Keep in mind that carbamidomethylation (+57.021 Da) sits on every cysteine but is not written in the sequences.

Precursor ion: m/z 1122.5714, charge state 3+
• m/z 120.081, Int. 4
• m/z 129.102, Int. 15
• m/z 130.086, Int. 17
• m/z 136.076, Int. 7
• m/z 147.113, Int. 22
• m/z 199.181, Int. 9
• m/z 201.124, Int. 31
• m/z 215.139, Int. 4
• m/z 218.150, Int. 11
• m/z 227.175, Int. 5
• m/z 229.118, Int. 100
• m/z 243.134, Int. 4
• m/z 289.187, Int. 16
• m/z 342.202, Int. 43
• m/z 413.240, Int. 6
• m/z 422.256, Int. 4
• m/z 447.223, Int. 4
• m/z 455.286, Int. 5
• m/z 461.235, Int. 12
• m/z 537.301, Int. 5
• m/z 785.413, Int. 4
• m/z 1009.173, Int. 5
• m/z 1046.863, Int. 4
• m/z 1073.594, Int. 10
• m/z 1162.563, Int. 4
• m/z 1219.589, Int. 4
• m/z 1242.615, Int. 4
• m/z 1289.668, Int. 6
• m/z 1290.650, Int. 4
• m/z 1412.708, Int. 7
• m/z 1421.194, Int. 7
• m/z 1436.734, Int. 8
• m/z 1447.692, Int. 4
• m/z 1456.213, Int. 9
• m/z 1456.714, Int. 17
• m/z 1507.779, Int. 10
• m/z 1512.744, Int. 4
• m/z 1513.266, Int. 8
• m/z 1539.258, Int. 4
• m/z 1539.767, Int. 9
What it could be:
  VEIIANDQGNRTTPSYVAFTDTERLIGDAAK - fairly confident, 90%
Modifications: none | Theoretical neutral mass: 3364.6899 Da | Error: +0.7 ppm | Matched intensity: 89% | Cleavages seen: 13 of 30 | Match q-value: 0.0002 | Order not shown by the fragments: V1-E2, A5-T13, P14-V17, T20-D21, T22-E23, R24-I26, G27-D28
Peak labels:
- b2, 229.118
- b3, 342.202
- a2, 201.124
- y1, 147.113
- y27 2+ 13C, 1456.714
- y1-NH3, 130.086
- y3, 289.187
- y1-H2O, 129.102
- y5, 461.235
- y2, 218.150
- y14, 1507.779
- y10, 1073.594
- II-CO internal, 199.181
- b28 2+ 13C, 1539.767
- y27 2+, 1456.213
- y13, 1436.734
- b13, 1412.708
- immonium Y, 136.076
- y12, 1289.668
- y10 2+, 537.301
- II internal, 227.175
- b4, 455.286
- EI-CO internal, 215.139
- EI internal, 243.134
- y28 2+, 1512.744
- y27-NH3 2+, 1447.692
- b28 2+, 1539.258
- PSYV internal, 447.223
- y8 2+, 422.256
- immonium F, 120.081

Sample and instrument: Origin (species): Mus musculus. The sample: treatment: germ-free. Cleaved with trypsin. Peptides were fragmented with HCD.